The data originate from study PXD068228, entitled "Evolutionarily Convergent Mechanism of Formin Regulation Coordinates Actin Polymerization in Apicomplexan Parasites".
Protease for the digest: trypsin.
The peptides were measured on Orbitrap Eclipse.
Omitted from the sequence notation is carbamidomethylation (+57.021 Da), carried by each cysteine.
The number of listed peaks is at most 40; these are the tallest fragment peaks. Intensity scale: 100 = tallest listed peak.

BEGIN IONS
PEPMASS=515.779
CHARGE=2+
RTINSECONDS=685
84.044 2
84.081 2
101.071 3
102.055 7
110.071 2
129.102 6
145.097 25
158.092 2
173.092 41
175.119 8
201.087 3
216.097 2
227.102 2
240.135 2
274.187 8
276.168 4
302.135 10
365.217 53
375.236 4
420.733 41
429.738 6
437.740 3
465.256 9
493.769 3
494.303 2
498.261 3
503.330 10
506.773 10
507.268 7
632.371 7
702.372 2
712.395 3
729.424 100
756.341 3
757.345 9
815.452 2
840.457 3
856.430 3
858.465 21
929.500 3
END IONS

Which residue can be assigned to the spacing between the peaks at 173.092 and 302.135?
Gap 129.043: glutamate (E), residue mass 129.043.

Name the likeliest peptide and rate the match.
* TAEPEKVTR (99%)

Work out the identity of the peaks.
175.12 [y1 +R], 276.17 [y2 +T], 375.24 [y3 +V], 503.33 [y4 +K], 632.37 [y5 +E], 729.42 [y6 +P], 365.22 [y6²⁺], 858.47 [y7 +E], 429.74 [y7²⁺], 929.50 [y8 +A], 465.26 [y8²⁺], 173.09 [b2 +TA], 302.14 [b3 +E], 158.09 [y1-NH3], 712.40 [y6-NH3], 840.46 [y7-H2O], 420.73 [y7-H2O²⁺], 145.10 [a2], 506.77 [precursor-H2O²⁺], 507.27 [precursor-NH3²⁺], 201.09 [int. AE], 227.10 [int. EP], 84.04 [E-H2O immonium], 84.08 [K-NH3 immonium], 102.06 [E immonium]

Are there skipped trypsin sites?
No cut occurred after K6, so the count is 1.

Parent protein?
2-oxoglutarate dehydrogenase, mitochondrial (TGME49_244200, S8F732), residues 961 to 969.